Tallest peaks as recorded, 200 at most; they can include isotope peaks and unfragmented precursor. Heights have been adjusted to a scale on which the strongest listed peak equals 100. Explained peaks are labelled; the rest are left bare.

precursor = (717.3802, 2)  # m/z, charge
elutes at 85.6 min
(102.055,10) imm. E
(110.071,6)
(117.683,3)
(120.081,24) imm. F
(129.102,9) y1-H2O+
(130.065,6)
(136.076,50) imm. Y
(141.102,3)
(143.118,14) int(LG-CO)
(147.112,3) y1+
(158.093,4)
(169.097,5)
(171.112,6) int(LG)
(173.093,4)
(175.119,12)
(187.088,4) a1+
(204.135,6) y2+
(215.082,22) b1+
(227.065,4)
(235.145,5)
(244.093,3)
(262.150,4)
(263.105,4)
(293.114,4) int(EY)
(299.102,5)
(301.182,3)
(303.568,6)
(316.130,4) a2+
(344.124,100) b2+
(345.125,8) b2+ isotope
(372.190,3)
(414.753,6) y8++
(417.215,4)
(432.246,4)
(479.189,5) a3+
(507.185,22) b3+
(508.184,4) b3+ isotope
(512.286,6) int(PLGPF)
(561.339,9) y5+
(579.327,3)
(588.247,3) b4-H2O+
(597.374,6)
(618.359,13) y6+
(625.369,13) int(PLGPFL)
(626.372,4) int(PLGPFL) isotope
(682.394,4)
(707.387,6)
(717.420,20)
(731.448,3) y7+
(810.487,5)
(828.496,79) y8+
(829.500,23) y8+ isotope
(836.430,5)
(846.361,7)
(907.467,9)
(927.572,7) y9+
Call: [Formyl]-WEYVPLGPFLGK
Estimated confidence: 0.90
Modified residues: formylation on the N-terminus
Elemental formula: C72H100N14O17
Monoisotopic mass: 1432.7391 Da
Intensity explained: 75%
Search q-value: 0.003
Neutral mass: 1432.746 Da
Residues the ladder does not order: P8-L10

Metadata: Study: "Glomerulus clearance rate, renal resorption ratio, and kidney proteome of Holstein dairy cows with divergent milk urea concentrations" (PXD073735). Derived from Bos taurus. Sample conditions: strain: German Holstein; material: kidney cortex and medulla; medium: total mixed ration, 15% crude protein. The peptides result from digestion with trypsin. Instrument for these spectra: Q Exactive HF.